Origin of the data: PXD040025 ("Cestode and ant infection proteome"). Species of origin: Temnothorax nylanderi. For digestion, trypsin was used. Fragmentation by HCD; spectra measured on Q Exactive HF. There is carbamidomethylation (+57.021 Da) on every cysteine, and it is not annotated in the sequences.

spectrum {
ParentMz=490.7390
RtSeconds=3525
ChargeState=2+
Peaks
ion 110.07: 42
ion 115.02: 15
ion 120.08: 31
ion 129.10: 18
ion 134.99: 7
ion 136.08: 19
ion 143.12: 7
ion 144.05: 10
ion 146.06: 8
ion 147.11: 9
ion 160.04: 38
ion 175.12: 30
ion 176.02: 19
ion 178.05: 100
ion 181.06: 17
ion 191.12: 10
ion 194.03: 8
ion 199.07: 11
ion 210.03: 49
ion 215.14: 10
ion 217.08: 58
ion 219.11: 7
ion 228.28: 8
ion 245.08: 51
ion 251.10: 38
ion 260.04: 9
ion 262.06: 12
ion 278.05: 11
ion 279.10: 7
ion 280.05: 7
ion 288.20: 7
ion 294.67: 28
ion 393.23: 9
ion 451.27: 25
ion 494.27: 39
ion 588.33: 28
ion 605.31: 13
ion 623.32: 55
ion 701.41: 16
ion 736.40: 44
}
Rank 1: DELETAFR (prob. 0.99)
PTMs: none
Chemical formula: C42H65N11O16
Calculated monoisotopic mass: 979.4611 Da
Matched intensity: 36%
Bond coverage: 5 of 7
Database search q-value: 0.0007
Order not fixed by the main ion series: D1-E2, A6-F7
Peak identities: 175.12 (y1), 393.23 (y3), 494.27 (y4), 623.32 (y5), 736.40 (y6), 245.08 (b2), 605.31 (y5-H2O), 217.08 (a2), 120.08 (immonium F)